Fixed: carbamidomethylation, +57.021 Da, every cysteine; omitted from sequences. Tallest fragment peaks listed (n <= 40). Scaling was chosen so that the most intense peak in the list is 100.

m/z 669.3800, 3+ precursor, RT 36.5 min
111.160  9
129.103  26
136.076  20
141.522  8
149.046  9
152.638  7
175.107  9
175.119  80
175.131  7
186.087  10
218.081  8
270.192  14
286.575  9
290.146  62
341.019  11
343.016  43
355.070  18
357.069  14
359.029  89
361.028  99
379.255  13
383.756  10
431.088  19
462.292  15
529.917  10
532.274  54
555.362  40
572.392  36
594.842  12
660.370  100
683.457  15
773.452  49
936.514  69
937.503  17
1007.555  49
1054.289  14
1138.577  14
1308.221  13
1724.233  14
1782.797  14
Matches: {"LRITAKGQMAYIKLEDR": "99%"}
Modified residues: none
Error: +1.9 ppm
Protein match: Adaptin ear-binding coat-associated protein 2 (NECAP2, Q9NVZ3)
Location: 46-62
Organism: Homo sapiens
Observed mass: 2005.118 Da
Stretches of unproven order: L1-R2, I3-A5, G7-M9, L14-E15
Assigned peaks: 136.076 -> imm. Y; 175.119 -> y1; 186.087 -> int(GQ); 270.192 -> b2; 290.146 -> y2; 532.274 -> y4; 555.362 -> b5; 660.370 -> y5; 683.457 -> b6; 773.452 -> y6; 936.514 -> y7; 1007.555 -> y8

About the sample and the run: The sample material stems from Homo sapiens. Digested with trypsin. The spectra were recorded with HCD fragmentation.